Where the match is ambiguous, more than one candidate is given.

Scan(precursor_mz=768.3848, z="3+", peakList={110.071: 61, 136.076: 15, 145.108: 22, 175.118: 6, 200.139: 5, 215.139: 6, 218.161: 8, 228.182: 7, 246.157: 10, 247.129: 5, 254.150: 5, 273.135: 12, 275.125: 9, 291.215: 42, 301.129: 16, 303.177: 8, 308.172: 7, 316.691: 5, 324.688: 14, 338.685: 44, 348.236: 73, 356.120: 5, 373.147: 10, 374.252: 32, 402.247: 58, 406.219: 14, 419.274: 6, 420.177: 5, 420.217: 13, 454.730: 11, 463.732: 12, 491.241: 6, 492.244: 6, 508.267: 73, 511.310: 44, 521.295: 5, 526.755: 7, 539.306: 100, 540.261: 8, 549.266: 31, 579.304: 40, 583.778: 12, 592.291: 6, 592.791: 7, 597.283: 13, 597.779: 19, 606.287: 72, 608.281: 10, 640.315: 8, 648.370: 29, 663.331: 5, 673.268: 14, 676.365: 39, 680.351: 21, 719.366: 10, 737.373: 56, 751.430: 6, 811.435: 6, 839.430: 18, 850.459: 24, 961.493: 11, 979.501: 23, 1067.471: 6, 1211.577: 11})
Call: [iTRAQ4plex]-TGVHHYSGNNIELGTAC[Carbamidomethyl]GK[iTRAQ4plex]
Conf.: secure, 99%
Modified residues: an iTRAQ 4-plex tag on the N-terminus, carbamidomethylation on C17 and an iTRAQ 4-plex tag on K19; Bond coverage: 18 of 18; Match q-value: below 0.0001; Protein match: Large ribosomal subunit protein eL30 (Rpl30, P62889); Species: Mus musculus; Measured neutral mass: 2302.133 Da
Interpreted peaks: 110.071 is imm H | 136.076 is imm Y | 145.108 is cleaved tag | 218.161 is a1 | 246.157 is b1 | 247.129 is int HH-CO | 273.135 is int HY-CO | 275.125 is int HH | 291.215 is y1 | 301.129 is int HY | 303.177 is b2 | 338.685 is b5²⁺ | 348.236 is y2 | 373.147 is int SGNN | 374.252 is a3 | 402.247 is b3 | 420.217 is b6²⁺ | 454.730 is b7-H2O²⁺ | 463.732 is b7²⁺ | 491.241 is y3-NH3 | 492.244 is b8²⁺ | 508.267 is y3 | 511.310 is a4 | 521.295 is b4-H2O | 539.306 is b4 | 540.261 is b9-H2O²⁺ | 549.266 is b9²⁺ | 579.304 is y4 | 597.283 is b10-H2O²⁺ | 597.779 is b10-NH3²⁺ | 606.287 is b10²⁺ | 648.370 is a5 | 663.331 is y5-NH3 | 676.365 is b5 | 680.351 is y5 | 719.366 is y6-H2O | 737.373 is y6 | 811.435 is a6 | 839.430 is b6 | 850.459 is y7 | 961.493 is y8-H2O | 979.501 is y8 | 1211.577 is b10

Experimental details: The biological material was derived from Mus musculus. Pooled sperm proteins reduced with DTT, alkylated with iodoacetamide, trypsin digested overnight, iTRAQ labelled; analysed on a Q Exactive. Sample details: material: sperm; itraq mix: Cmtm4 knockout and wild type. The digestion used trypsin. Acquisition instrument: Q Exactive.